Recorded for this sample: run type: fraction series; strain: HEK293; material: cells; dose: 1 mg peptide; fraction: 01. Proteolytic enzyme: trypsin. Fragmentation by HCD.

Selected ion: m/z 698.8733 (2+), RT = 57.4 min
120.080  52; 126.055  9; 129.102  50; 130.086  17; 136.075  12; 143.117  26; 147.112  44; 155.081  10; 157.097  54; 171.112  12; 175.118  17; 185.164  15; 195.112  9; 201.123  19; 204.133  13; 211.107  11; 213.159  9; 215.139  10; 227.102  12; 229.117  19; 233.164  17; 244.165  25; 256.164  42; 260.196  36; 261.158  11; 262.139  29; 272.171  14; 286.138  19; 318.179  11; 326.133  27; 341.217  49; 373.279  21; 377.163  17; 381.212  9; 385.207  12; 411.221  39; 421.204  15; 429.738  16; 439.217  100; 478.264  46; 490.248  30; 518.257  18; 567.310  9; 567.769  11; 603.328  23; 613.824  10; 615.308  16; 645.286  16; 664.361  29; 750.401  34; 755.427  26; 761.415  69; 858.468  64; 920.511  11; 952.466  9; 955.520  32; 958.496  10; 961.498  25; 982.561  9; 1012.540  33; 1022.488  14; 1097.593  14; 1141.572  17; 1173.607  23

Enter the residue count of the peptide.
13 residues long.

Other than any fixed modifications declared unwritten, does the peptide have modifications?
Yep: carbamylation on the N-terminus.

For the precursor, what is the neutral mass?
Applying (m/z − 1.00728) × 2 yields 1395.732 Da.

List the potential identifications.
- (carb)-LVEGPPPPPEPPK - 99%

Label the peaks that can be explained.
147.112 -> y1 | 244.165 -> y2 | 341.217 -> y3 | 567.310 -> y5 | 664.361 -> y6 | 761.415 -> y7 | 381.212 -> y7++ | 858.468 -> y8 | 429.738 -> y8++ | 955.520 -> y9 | 478.264 -> y9++ | 1012.540 -> y10 | 157.097 -> b1 | 256.164 -> b2 | 385.207 -> b3 | 130.086 -> y1-NH3 | 129.102 -> a1 | 155.081 -> internal-GP | 195.112 -> internal-PP | 201.123 -> internal-VE-CO | 211.107 -> internal-VE-H2O | 227.102 -> internal-PE | 229.117 -> internal-VE | 286.138 -> internal-VEG | 421.204 -> internal-PPPE | 518.257 -> internal-PPPPE | 615.308 -> internal-PPPPPE

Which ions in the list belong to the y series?
y1, y2, y3, y5, y6, y7, y8, y9 and y10.

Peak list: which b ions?
b1, b2 and b3.

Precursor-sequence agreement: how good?
Calc. m/z 698.8772, error -5.6 ppm.